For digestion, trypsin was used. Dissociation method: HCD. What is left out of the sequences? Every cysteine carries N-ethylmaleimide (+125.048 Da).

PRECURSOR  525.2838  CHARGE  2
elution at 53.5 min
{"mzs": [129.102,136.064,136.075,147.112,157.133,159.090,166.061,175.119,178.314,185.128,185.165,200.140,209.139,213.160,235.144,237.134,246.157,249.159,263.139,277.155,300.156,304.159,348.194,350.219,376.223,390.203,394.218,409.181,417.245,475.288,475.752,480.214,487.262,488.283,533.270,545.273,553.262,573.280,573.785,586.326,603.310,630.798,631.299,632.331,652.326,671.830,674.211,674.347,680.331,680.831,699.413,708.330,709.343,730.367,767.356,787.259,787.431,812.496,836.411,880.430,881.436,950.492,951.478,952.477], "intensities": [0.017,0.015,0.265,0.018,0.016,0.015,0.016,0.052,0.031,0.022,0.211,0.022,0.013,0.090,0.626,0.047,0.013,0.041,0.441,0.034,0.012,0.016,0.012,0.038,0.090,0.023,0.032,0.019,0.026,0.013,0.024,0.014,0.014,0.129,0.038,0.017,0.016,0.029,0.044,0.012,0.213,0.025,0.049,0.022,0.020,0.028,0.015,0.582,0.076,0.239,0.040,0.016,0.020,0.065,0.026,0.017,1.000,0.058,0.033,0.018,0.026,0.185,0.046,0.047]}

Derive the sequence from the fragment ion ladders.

The precursor ion (m/z 525.2838, charge 2+) has a neutral mass of 1048.553 Da.

Reading the y ions from the C-terminus, with water plus a proton (19.018) as the start:
y1 175.119: +156.101 = R
y2 304.159: +129.040 = E
y3 417.245: +113.086 = L/I
y4 488.283: +71.038 = A
y5 603.310: +115.027 = D
y6 674.347: +71.037 = A
y7 787.431: +113.084 = L/I
y8 950.492: +163.061 = Y
Beyond the last y ion, up to the whole peptide (MH+): 99.07 = V

Start at 1.007 (a proton) and follow the b series from the N-terminus:
b2 263.139: +262.132 = possibly V + Y (order not shown)
b3 376.223: +113.084 = L/I

Spectrum assigned to VYLADALER (calc. 1048.555 Da). The ladders do not distinguish L from I.

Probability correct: 99%
Ions assigned: 175.12 y1 +R; 304.16 y2 +E; 417.25 y3 +L; 488.28 y4 +A; 603.31 y5 +D; 674.35 y6 +A; 787.43 y7 +L; 394.22 y7^2; 950.49 y8 +Y; 475.75 y8^2; 263.14 b2 +VY; 376.22 b3 +L; 235.14 a2; 157.13 internal LA-CO; 185.13 internal LA; 249.16 internal YL-CO; 277.16 internal YL; 300.16 internal LAD; 348.19 internal YLA; 136.08 imm. Y
Likely interfering peptide: LVVDGHAIDVYNEK, 3+, precursor 524.61. Ions: 147.11 y1; 213.16 b2; 553.26 y4; 652.33 y5; 767.36 y6; 951.48 y8